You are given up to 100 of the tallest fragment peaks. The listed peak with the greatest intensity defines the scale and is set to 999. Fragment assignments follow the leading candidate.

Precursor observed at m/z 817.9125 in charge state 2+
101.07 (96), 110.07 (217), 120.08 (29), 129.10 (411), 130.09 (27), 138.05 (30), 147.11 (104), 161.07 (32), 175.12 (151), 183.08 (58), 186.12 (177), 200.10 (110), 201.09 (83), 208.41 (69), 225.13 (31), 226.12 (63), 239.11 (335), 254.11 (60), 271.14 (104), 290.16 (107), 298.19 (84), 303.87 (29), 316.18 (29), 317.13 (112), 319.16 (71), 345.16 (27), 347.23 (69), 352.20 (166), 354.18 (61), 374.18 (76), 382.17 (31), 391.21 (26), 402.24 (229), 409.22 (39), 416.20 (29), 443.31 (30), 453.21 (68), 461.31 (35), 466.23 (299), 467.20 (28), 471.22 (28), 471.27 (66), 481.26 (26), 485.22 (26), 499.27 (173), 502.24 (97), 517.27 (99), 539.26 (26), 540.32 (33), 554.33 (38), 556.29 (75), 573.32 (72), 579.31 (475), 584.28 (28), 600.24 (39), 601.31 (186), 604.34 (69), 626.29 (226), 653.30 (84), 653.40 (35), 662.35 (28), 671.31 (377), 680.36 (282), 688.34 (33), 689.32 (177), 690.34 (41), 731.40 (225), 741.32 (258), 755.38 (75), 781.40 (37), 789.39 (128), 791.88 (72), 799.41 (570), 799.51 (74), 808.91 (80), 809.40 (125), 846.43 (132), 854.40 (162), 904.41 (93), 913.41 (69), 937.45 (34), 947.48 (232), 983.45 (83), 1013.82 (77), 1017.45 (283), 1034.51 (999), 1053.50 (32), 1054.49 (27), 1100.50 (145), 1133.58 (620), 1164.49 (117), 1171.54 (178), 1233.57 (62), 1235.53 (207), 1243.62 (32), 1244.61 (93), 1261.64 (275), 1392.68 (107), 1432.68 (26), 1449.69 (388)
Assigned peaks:
175.12: y1
402.24: y3
517.27: y4
731.40: y6
846.43: y7
947.48: y8
1034.51: y9
1133.58: y10
1261.64: y11
1392.68: y12
1449.69: y13
186.12: b2
374.18: b4
502.24: b5
601.31: b6
688.34: b7
789.39: b8
904.41: b9
1233.57: b12
499.27: y4-H2O
1243.62: y11-H2O
1244.61: y11-NH3
1432.68: y13-NH3
225.13: b3-H2O
226.12: b3-NH3
485.22: b5-NH3
584.28: b6-NH3
671.31: b7-NH3
573.32: a6
808.91: p-H2O(2+)
809.40: p-NH3(2+)
317.13: int(GMQ)
416.20: int(GMQV)
101.07: Q immonium
Putative peptide: GKGMQVSTDTLDVQR
Reliability: 99%
Close rivals: none
Elemental formula: C66H115N21O25S
Protein: Nebulette (NEBL, O76041)

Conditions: The biological source of the sample is Homo sapiens. Conditions of this sample: material: right atrium biopsy; clinical group: mitral valve regurgitation; fraction: 1. Protease: trypsin. Acquisition details: instrument Q Exactive, fragmentation HCD.